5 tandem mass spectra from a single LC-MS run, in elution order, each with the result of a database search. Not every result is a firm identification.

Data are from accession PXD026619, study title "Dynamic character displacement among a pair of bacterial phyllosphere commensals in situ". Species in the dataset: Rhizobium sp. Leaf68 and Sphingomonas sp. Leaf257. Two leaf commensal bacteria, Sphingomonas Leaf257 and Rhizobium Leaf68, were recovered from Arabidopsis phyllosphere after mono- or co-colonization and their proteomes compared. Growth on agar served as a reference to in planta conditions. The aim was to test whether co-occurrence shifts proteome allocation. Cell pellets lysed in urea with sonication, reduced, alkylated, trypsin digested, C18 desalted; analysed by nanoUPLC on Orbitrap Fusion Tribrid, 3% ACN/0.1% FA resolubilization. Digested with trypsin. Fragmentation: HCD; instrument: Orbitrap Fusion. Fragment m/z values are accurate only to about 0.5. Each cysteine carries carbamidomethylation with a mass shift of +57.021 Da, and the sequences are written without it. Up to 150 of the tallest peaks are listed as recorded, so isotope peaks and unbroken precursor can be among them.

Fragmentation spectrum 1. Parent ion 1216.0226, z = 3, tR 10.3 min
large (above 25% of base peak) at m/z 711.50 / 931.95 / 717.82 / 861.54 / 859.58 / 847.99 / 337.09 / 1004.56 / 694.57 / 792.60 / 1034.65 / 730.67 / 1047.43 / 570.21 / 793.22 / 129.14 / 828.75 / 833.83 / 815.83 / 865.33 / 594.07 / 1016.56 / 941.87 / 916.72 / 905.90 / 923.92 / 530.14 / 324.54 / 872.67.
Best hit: not identified

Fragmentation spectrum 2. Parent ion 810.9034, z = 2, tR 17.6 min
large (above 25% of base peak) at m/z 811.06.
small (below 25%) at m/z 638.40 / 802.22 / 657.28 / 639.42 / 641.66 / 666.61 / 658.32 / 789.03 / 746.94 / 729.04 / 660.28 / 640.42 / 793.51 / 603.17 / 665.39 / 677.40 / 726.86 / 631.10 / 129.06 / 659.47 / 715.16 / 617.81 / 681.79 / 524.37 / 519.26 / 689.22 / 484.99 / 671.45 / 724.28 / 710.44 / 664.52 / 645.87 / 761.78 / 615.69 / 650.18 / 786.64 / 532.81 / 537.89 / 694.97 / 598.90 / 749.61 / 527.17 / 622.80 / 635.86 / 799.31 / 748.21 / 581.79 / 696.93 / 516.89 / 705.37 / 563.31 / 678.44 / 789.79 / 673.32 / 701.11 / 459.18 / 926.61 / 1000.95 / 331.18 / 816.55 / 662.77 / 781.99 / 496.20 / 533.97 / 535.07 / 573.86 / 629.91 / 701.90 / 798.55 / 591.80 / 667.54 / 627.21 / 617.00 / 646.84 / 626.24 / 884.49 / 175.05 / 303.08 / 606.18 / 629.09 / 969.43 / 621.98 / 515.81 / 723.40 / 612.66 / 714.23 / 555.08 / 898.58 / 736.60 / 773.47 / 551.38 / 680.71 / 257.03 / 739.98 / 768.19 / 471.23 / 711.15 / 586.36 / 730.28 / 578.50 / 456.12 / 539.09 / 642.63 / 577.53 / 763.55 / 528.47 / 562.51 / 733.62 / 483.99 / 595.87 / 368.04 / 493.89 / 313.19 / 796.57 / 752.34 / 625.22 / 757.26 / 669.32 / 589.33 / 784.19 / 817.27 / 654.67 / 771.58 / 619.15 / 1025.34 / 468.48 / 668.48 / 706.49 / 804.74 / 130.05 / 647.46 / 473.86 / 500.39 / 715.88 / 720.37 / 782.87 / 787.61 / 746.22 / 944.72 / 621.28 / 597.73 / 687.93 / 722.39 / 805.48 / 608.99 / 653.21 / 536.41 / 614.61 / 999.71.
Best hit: SSQFGDDQDRPIKK, probability 0.50
Ions assigned: y5 641.66; y7 884.49; y8 999.71; y11 2+ 660.28; b2 175.05; b3 303.08; y1-H2O 129.06; parent-H2O 2+ 802.22; y5 M+1 642.63

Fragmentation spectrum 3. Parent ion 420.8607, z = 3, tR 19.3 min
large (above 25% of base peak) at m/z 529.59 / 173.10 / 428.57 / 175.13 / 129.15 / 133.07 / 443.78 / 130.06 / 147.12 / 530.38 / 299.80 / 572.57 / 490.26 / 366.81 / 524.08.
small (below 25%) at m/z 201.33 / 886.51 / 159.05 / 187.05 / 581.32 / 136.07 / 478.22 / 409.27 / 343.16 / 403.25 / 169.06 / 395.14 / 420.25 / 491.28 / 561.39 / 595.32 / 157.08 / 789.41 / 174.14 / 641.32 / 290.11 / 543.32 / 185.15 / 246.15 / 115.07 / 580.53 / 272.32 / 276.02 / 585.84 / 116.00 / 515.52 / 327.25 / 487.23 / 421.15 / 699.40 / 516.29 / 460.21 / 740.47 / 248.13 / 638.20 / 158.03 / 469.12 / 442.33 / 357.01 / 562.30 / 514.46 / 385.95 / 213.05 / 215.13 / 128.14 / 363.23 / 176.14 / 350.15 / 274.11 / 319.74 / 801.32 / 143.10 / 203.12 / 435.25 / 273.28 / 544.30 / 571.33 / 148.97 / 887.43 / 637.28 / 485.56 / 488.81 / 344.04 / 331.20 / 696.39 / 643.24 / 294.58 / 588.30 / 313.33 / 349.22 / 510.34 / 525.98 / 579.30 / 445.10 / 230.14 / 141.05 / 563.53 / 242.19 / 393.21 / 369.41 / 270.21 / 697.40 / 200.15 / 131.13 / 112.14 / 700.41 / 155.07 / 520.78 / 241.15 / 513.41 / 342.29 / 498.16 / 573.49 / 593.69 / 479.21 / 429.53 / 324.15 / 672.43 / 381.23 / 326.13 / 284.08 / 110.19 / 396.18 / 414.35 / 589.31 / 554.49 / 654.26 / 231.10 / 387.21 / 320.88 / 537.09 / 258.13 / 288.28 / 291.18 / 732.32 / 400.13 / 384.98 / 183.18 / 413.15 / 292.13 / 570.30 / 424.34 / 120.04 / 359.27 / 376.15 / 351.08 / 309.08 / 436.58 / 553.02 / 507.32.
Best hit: no peptide assigned

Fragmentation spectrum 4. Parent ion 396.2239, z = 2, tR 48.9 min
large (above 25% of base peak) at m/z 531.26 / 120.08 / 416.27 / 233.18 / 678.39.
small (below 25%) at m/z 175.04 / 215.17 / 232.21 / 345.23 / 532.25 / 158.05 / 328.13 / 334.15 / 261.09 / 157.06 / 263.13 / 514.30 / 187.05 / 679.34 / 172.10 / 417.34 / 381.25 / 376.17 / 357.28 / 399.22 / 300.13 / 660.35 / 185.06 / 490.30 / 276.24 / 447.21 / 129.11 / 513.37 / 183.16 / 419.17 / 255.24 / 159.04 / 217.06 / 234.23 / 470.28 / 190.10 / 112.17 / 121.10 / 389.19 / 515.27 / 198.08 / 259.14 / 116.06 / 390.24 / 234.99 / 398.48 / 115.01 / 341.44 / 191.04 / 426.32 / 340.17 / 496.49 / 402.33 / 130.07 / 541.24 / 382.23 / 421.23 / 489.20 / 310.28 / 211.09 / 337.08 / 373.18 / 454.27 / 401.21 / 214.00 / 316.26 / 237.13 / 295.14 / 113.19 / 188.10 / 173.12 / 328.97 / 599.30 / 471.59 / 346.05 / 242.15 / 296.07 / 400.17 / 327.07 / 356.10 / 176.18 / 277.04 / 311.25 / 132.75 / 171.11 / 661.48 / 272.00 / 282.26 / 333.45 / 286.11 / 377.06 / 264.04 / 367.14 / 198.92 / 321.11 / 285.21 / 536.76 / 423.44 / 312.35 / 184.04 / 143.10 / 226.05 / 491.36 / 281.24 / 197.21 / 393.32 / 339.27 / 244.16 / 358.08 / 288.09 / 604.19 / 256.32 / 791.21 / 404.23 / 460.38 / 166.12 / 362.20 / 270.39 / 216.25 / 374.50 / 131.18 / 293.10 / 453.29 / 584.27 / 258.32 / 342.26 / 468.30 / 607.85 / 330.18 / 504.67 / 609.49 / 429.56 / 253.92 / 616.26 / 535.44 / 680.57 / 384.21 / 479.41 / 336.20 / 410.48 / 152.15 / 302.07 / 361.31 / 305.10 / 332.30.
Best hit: LFDAIGR, probability 0.98
Mods: none; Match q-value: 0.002
Ions assigned: y1 175.04; y2 232.21; y3 345.23; y4 416.27; y5 531.26; y6 678.39; b2 261.09; b3 376.17; y1-H2O 157.06; y1-NH3 158.05; y2-NH3 215.17; y3-NH3 328.13; y4-NH3 399.22; y5-NH3 514.30; y6-H2O 660.35; a2 233.18; imm F 120.08; b3 M+1 377.06; y4-NH3 M+1 400.17; y4 M+1 417.34; y5-NH3 M+1 515.27; y5 M+1 532.25; y6-H2O M+1 661.48; y6 M+1 679.34

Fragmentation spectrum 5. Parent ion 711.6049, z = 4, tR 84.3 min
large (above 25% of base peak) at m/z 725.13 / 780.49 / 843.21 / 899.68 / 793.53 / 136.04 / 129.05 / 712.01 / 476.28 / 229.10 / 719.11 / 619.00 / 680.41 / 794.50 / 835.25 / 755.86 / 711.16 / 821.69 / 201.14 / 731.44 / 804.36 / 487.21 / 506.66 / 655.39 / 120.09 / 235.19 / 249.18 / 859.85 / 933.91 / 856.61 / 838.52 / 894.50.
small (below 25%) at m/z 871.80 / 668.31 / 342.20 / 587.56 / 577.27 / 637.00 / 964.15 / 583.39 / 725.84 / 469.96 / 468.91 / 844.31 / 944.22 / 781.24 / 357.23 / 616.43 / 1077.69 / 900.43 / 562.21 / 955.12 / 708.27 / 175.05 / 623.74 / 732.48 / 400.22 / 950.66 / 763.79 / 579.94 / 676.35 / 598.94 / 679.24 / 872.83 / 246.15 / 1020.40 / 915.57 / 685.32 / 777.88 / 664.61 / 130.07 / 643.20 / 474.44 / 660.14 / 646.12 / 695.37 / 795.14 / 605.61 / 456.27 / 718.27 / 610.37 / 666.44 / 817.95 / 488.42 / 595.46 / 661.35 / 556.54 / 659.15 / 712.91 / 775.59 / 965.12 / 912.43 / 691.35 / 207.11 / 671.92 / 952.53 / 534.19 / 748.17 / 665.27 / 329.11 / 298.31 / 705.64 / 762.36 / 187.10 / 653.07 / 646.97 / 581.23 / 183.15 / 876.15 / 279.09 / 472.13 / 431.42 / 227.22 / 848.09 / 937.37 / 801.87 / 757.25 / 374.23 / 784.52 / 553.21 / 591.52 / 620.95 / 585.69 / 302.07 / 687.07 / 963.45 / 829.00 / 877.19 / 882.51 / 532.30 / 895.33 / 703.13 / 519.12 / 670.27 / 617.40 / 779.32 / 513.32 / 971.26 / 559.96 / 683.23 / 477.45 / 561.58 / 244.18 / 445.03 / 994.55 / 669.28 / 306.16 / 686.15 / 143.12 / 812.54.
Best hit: LDLYGQDLQIVHPDLGDSAEGFRER, probability 0.99
Mods: none; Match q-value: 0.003
Ions assigned: y1 175.05; y8 2+ 476.28; y11 2+ 619.00; y12 2+ 676.35; y13 2+ 725.13; y15 2+ 843.21; y16 2+ 899.68; y17 2+ 963.45; y18 3+ 680.41; y19 2+ 1077.69; y19 3+ 719.11; y21 3+ 780.49; b2 229.10; b3 342.20; b14 2+ 804.36; a2 201.14; y6 or y14 2+ 793.53; imm F 120.09; imm Y 136.04